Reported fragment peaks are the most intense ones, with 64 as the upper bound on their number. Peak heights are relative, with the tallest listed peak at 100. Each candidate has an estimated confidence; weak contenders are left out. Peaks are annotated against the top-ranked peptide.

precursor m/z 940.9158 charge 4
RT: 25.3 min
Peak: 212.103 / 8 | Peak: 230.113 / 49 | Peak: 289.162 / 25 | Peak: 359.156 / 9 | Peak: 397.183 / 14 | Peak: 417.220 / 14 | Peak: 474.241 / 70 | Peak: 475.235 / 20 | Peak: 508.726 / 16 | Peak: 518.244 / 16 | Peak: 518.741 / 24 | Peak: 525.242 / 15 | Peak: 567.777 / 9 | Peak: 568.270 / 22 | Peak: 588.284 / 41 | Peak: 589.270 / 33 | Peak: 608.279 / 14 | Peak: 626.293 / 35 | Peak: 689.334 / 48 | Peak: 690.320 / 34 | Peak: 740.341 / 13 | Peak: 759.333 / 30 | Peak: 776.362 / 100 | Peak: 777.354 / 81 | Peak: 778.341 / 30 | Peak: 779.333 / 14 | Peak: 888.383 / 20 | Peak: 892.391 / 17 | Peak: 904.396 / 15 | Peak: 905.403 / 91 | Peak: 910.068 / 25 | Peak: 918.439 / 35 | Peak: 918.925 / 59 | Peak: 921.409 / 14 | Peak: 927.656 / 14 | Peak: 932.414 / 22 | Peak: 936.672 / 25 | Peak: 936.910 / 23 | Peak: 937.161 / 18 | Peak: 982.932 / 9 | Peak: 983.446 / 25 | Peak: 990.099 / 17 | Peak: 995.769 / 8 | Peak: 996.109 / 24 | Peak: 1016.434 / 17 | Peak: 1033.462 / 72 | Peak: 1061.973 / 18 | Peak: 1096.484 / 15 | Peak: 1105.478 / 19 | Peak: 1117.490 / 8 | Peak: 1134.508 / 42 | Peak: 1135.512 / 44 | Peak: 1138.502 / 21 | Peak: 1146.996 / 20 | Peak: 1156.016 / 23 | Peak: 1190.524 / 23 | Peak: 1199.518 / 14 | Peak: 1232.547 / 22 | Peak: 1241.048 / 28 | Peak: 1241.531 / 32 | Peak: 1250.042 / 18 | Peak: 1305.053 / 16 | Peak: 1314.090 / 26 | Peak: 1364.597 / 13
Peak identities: 289.16 (y2+ +NR); 417.22 (y3+ +Q); 474.24 (y4+ +G); 588.28 (y5+ +N); 689.33 (y6+ +T); 776.36 (y7+ +S); 905.40 (y8+ +E); 1033.46 (y9+ +Q); 1134.51 (y10+ +T); 1305.05 (y24++); 397.18 (b4+); 525.24 (b5+ +Q); 626.29 (b6+ +T); 982.93 (b18++); 1061.97 (b20++ +TG); 1105.48 (b21++ +S); 1156.02 (b22++ +T); 1199.52 (b23++ +S); 1250.04 (b24++ +T); 1314.09 (b25++ +Q); 1364.60 (b26++ +T); 910.07 (b26+++); 995.77 (b28+++ +QE); 1096.48 (b31+++ +STN); 759.33 (y7-NH3+); 888.38 (y8-NH3+); 1016.43 (y9-NH3+); 508.73 (y9-NH3++); 1117.49 (y10-NH3+); 608.28 (b6-H2O+); 518.24 (b10-H2O++); 518.74 (b10-NH3++); 567.78 (b11-H2O++); 568.27 (b11-NH3++); 1147.00 (b22-H2O++); 1190.52 (b23-H2O++); 1241.05 (b24-H2O++); 1241.53 (b24-NH3++); 936.67 (precursor-NH3++++); 212.10 (internal TQ-H2O); 230.11 (internal TQ); 359.16 (internal TQE); 996.11 (b28+++ M+1); 1135.51 (y10+ M+1)
Matches:
#1 GTHTQTPTQTVEQ(deam)DSSHQTGSTSTQTQESTNGQNR (50%)
#2 GTHTQTPTQTVEQDSSHQ(deam)TGSTSTQTQESTNGQNR (35%)
#3 GTHTQTPTQ(deam)TVEQDSSHQTGSTSTQTQESTNGQNR (10%)
Protein: Cornulin (CRNN, Q9UBG3) | Precursor neutral mass: 3759.634 Da

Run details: Source species: Homo sapiens. The fragmentation method was HCD.